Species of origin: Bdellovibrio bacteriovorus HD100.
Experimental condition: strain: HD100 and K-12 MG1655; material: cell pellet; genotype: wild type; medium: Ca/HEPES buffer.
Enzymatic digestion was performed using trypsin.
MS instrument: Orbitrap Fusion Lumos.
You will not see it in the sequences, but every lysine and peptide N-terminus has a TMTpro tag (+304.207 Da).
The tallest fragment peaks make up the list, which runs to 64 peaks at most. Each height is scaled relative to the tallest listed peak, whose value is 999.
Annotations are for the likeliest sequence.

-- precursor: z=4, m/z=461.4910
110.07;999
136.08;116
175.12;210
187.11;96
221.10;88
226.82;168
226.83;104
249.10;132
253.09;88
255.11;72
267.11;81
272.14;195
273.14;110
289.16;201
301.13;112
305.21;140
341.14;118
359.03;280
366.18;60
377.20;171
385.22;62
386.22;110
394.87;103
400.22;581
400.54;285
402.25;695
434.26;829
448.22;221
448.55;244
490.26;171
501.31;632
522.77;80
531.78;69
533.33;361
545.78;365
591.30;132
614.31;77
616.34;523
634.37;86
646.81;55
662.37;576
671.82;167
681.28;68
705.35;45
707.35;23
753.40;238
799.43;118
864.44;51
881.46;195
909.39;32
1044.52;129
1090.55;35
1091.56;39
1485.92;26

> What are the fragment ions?
175.12	y1 +R
289.16	y2 +N
402.25	y3 +L
501.31	y4 +V
616.34	y5 +D
753.40	y6 +H
377.20	y6++
881.46	y7 +Q
1044.52	y8 +Y
522.77	y8++
591.30	y9++ +H
705.35	y11++ +VE
434.26	b1 +E
533.33	b2 +V
662.37	b3 +E
799.43	b4 +H
400.22	b4++
1090.55	b6 +YQ
545.78	b6++
614.31	b7++ +H
671.82	b8++ +D
448.22	b8+++
272.14	y2-NH3
385.22	y3-NH3
864.44	y7-NH3
646.81	y10-H2O++
634.37	a3
249.10	internal EH-H2O
253.09	internal HD
267.11	internal EH
273.14	internal HY-CO
301.13	internal HY
366.18	internal VEH
110.07	imm. H
136.08	imm. Y
305.21	intact tag
448.55	b8+++ iso1
1091.56	b6 iso1

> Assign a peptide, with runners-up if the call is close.
* EVEHYQHDVLNR (99%)

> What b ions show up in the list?
b1, b2, b3, b4, b6, b7 and b8.

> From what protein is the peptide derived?
Uncharacterized protein (Bd0334, Q6MQW8), residues 432 to 443.